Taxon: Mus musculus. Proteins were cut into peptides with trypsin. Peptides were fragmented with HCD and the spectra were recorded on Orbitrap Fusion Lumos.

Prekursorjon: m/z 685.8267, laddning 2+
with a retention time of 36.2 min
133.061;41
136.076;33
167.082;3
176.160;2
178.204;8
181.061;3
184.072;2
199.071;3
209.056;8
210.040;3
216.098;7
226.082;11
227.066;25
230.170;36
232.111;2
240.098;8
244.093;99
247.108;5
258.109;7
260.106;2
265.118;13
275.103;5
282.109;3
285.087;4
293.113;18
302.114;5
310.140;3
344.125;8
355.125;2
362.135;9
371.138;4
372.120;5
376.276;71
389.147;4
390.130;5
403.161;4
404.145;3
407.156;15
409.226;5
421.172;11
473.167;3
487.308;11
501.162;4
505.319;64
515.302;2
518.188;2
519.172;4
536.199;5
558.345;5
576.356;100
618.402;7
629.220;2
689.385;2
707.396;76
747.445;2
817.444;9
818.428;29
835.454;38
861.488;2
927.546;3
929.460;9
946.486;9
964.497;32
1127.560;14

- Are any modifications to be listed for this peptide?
  Yes (a TMT 6/10/11-plex tag on K9).

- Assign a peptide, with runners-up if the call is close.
  DQYEQMAEK[TMT6plex], probability 0.99

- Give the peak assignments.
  {"y1": 376.276, "y2": 505.319, "y3": 576.356, "y4": 707.396, "y5": 835.454, "y6": 964.497, "y7": 1127.560, "b2": 244.093, "b3": 407.156, "b4": 536.199, "y2-H2O": 487.308, "y3-H2O": 558.345, "y4-H2O": 689.385, "y5-H2O": 817.444, "y5-NH3": 818.428, "y5-H2O++": 409.226, "y6-H2O": 946.486, "b2-H2O": 226.082, "b2-NH3": 227.066, "b3-H2O": 389.147, "b3-NH3": 390.130, "b4-H2O": 518.188, "b4-NH3": 519.172, "a2": 216.098, "int QM-CO": 232.111, "int EQ-H2O": 240.098, "int EQ": 258.109, "int QM": 260.106, "int YE-CO": 265.118, "int YE-H2O": 275.103, "int YE": 293.113, "int QYE-H2O": 403.161, "int QYE": 421.172, "Y immonium": 136.076, "intact tag": 230.170}

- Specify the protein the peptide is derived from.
  Keratin, type I cytoskeletal 16 (Krt16, Q9Z2K1), residues 287 to 295; number of other genes with the same peptide: 2.

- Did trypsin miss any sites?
  None were missed.

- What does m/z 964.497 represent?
  It is y6 at m/z 964.497: the last 6 residues (EQMAEK), charge 1+.

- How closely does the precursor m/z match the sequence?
  With a calculated m/z of 685.8266, the error comes to +0.1 ppm.